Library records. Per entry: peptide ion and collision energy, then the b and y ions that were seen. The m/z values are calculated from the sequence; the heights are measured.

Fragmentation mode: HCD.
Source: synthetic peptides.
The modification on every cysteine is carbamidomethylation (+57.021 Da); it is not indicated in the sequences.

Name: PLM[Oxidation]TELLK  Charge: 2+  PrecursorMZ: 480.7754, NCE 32
147.11 100 y_1
211.14 38 b_2
260.20 31 y_2
358.18 20 b_3
373.28 8 y_3
375.71 1 y_6(2+)
459.23 3 b_4
502.32 4 y_4
588.27 11 b_5
603.37 16 y_5
701.35 12 b_6
750.41 40 y_6
814.44 5 b_7
863.49 33 y_7

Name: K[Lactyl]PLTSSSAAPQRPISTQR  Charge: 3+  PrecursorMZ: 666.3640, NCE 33
175.12 7 y_1
298.18 11 b_2
303.18 1 y_2
351.20 1 y_6(2+)
404.23 1 y_3
411.26 24 b_3
491.26 1 y_4
512.31 3 b_4
541.81 5 y_9(2+)
577.33 3 y_10(2+)
599.34 1 b_5
612.84 5 y_11(2+)
656.36 12 y_12(2+)
699.88 20 y_13(2+)
701.39 7 y_6
743.39 56 y_14(2+)
773.40 1 b_7
793.92 100 y_15(2+)
844.44 1 b_8
850.46 65 y_16(2+)
898.98 82 y_17(2+)
915.48 1 b_9
1153.64 1 y_10

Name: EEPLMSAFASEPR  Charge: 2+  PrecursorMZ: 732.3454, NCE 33
175.12 19 y_1
259.09 22 b_2
272.17 52 y_2
356.15 7 b_3
401.21 4 y_3
469.23 4 b_4
488.25 13 y_4
559.28 22 y_5
600.27 2 b_5
603.30 10 y_11(2+)
706.35 35 y_6
777.39 36 y_7
864.42 100 y_8
995.46 87 y_9
1108.55 24 y_10
1205.60 33 y_11

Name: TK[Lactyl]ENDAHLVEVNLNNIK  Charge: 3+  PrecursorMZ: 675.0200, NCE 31
147.11 100 y_1
260.20 15 y_2
273.13 26 b_4(2+)
302.17 75 b_2
358.21 4 y_6(2+)
374.24 45 y_3
431.21 20 b_3
434.69 62 b_7(2+)
488.28 15 y_4
601.37 6 y_5
646.87 8 y_11(2+)
660.28 8 b_5
715.41 9 y_6
731.32 6 b_6
814.48 4 y_7
861.44 26 y_15(2+)
868.38 1 b_7
882.43 15 b_15(2+)
943.52 30 y_8
1042.59 26 y_9
1155.67 28 y_10
1292.73 6 y_11

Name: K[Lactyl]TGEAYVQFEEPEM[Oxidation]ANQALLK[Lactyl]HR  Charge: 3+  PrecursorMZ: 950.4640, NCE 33
175.12 100 y_1
302.17 27 b_2
312.18 34 y_2
359.19 21 b_3
512.29 45 y_3
559.27 19 b_5
625.38 36 y_4
722.34 18 b_6
738.46 31 y_5
748.39 22 y_12(2+)
809.50 40 y_6
937.56 27 y_7
950.96 78 y_15(2+)
1051.60 35 y_8
1122.64 38 y_9
1269.67 14 y_10
1495.77 26 y_12

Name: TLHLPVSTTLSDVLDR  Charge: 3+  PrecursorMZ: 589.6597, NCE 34
175.12 39 y_1
215.14 6 b_2
281.67 3 b_5(2+)
290.15 6 y_2
331.21 2 b_6(2+)
352.20 37 b_3
374.72 3 b_7(2+)
403.23 16 y_3
465.28 38 b_4
502.30 36 y_4
562.33 3 b_5
617.33 30 y_5
661.40 15 b_6
704.36 100 y_6
748.44 5 b_7
817.44 28 y_7
849.48 9 b_8
918.49 14 y_8
950.53 8 b_9
1019.54 1 y_9
1106.57 3 y_10

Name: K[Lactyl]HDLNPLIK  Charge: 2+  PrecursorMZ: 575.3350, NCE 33
147.11 47 y_1
260.20 30 y_2
338.18 61 b_2
340.67 12 b_5(2+)
373.28 3 y_3
389.20 23 b_6(2+)
453.21 11 b_3
470.33 25 y_4
475.28 49 y_8(2+)
566.29 9 b_4
584.38 5 y_5
680.34 100 b_5
697.46 8 y_6
777.39 6 b_6
812.49 44 y_7
890.47 30 b_7
949.55 12 y_8
1003.56 12 b_8